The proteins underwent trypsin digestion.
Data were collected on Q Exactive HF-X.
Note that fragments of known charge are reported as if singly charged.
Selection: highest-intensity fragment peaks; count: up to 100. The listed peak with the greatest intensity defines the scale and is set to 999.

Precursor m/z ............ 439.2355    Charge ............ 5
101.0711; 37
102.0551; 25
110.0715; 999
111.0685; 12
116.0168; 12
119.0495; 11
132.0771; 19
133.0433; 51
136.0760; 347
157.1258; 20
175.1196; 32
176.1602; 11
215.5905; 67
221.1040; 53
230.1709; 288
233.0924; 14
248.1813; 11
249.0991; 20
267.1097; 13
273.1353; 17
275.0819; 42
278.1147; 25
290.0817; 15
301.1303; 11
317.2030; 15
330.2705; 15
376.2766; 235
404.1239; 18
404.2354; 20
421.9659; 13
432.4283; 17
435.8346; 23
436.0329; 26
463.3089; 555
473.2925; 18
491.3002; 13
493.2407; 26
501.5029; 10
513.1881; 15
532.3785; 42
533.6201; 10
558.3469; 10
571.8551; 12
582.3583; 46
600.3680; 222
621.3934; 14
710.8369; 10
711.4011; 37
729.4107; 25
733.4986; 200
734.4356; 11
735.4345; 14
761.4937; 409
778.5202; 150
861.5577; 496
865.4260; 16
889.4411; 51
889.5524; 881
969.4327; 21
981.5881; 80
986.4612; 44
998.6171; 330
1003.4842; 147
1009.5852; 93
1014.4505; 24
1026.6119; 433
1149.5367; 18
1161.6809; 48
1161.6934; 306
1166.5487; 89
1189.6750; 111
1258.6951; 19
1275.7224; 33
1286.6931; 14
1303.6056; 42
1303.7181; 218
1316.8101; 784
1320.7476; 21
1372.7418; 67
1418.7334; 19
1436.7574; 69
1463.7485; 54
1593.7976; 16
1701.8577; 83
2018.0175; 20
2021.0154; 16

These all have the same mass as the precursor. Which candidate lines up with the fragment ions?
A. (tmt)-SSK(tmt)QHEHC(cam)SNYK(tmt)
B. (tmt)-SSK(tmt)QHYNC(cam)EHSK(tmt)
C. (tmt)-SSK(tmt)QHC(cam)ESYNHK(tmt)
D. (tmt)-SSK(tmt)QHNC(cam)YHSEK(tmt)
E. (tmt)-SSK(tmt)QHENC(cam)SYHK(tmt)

It's B: (tmt)-SSK(tmt)QHYNC(cam)EHSK(tmt).

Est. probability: 0.99
Peak labels: y1 at 376.28, y2 at 463.31, y3 at 600.37, y4 at 729.41, y5 at 889.44, y6 at 1003.48, y7 at 1166.55, y8 at 1303.61, b1 at 317.20, b2 at 404.24, b3 at 761.49, b4 at 889.55, b5 at 1026.61, b6 at 1189.68, b7 at 1303.72, b8 at 1463.75, b10^2 at 865.43, y3-H2O at 582.36, y4-H2O at 711.40, y6-NH3 at 986.46, y6-H2O^2 at 493.24, b5-NH3 at 1009.59, b7-NH3 at 1286.69, a3 at 733.50, a4 at 861.56, a5 at 998.62, a6 at 1161.68, a7 at 1275.72, precursor-NH3^5 at 435.83, internal-EH-H2O at 249.10, internal-EH at 267.11, internal-HY-CO at 273.14, internal-NC(cam) at 275.08, internal-YN at 278.11, internal-C(cam)E at 290.08, internal-HY at 301.13, internal-NC(cam)E at 404.12, imm Q at 101.07, imm E at 102.06, imm H at 110.07, imm C(cam) at 133.04, imm Y at 136.08, tag ion at 230.17, precursor-NH3^5 M+1 at 436.03